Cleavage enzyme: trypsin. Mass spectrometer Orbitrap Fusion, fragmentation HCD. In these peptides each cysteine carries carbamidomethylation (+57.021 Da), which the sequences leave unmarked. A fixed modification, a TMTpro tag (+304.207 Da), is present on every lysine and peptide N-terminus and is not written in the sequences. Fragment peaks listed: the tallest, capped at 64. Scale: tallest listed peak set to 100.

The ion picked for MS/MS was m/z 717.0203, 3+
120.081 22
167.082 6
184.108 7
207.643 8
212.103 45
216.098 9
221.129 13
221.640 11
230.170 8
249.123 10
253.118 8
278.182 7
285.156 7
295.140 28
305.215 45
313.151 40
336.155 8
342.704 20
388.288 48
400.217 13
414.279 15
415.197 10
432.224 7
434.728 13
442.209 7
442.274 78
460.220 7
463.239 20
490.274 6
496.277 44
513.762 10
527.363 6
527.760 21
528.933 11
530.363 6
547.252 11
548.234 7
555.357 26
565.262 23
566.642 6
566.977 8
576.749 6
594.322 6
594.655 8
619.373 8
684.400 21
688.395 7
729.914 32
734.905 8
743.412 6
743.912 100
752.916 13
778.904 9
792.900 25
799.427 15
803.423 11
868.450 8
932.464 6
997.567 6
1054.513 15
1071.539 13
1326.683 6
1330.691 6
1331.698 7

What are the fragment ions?
253.118 [y2 +FS], 565.262 [y5 +PNT], 997.567 [y6 +K], 442.274 [b1 +H], 221.640 [b1^2+], 555.357 [b2 +I], 278.182 [b2^2+], 684.400 [b3 +E], 342.704 [b3^2+], 799.427 [b4 +D], 400.217 [b4^2+], 576.749 [b7^2+ +S[Phospho]GE], 792.900 [b8^2+ +K], 336.155 [y3-H2O], 547.252 [y5-H2O], 548.234 [y5-NH3], 868.450 [b5-H3PO4], 434.728 [b5-H3PO4^2+], 463.239 [b6-H3PO4^2+], 1054.513 [b7-H3PO4], 527.760 [b7-H3PO4^2+], 743.912 [b8-H3PO4^2+], 414.279 [a1], 527.363 [a2], 184.108 [int(PN-CO)], 212.103 [int(PN)], 216.098 [int(NT)], 221.129 [int(TF-CO)], 249.123 [int(TF)], 295.140 [int(PNT-H2O)], 313.151 [int(PNT)], 460.220 [int(PNTF)], 530.363 [int(KP)], 619.373 [int(GEK)], 120.081 [immonium F], 305.215 [whole tag]

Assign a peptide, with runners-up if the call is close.
- HIEDS[Phospho]GEKPNTFS, very strong

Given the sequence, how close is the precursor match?
The m/z should be 717.0201 in theory, so the error is +0.2 ppm.

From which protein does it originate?
Secretogranin-1 (Chgb, P16014), residues 186 to 198.

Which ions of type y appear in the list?
y2, y5 and y6.

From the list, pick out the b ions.
b1, b2, b3, b4, b7 and b8.